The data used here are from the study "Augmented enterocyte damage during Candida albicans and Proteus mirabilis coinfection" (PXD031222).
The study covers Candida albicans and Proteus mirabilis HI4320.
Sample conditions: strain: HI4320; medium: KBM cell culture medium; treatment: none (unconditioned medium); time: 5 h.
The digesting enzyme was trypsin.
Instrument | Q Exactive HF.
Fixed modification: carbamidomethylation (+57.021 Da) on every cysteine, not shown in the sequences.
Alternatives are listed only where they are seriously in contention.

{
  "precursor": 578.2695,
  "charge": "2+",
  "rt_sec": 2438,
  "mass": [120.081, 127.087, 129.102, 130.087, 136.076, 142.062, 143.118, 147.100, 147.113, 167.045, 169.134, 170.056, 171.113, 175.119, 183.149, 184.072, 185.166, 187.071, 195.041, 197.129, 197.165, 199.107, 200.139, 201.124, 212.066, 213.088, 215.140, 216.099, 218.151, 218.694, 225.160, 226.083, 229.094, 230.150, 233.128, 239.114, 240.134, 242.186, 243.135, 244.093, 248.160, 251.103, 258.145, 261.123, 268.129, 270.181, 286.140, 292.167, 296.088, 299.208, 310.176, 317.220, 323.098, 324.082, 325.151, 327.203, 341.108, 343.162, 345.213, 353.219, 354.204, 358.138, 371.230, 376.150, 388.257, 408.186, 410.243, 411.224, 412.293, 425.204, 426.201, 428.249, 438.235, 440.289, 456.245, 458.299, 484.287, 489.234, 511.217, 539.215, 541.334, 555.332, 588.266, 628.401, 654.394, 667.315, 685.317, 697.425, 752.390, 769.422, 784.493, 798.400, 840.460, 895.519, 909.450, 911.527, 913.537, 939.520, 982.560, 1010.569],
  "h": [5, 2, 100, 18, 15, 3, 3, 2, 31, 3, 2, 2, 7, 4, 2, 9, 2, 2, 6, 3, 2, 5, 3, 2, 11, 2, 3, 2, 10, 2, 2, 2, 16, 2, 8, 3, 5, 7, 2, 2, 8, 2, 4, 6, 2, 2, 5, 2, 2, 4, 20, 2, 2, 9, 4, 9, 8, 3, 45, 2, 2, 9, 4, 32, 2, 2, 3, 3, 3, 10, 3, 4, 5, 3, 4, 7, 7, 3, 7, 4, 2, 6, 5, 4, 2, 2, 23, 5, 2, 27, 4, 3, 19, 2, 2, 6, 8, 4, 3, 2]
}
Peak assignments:
m/z 129.102: y1-H2O+
m/z 130.087: y1-NH3+
m/z 136.076: imm(Y)
m/z 147.113: y1+
m/z 212.066: b2-NH3+
m/z 229.094: b2+
m/z 292.167: y2-H2O+
m/z 310.176: y2+
m/z 341.108: b3-NH3+
m/z 343.162: y5++
m/z 358.138: b3+
m/z 376.150: internal PYD
m/z 425.204: y3+
m/z 489.234: internal LPYD
m/z 539.215: internal PYDY
m/z 588.266: y4+
m/z 667.315: y5-H2O+
m/z 685.317: y5+
m/z 798.400: y6+
Leading candidate: NNELPYDYK
Estimated probability: 99%
Chemical formula: C52H74N12O18
Monoisotopic mass: 1154.5244 Da
Mass error: +0.0 ppm
Intensity explained: 45%
Protein's organism: Proteus mirabilis
Likely co-fragmented peptide: LKEGVGLLPTK/2 at m/z 577.86, with b2+ 242.186, y2+ 248.160, y3+ 345.213, b3+ 371.230, b4+ 428.249, y4+ 458.299, y6+ 628.401, b7+ 697.425, y8+ 784.493, y9+ 913.537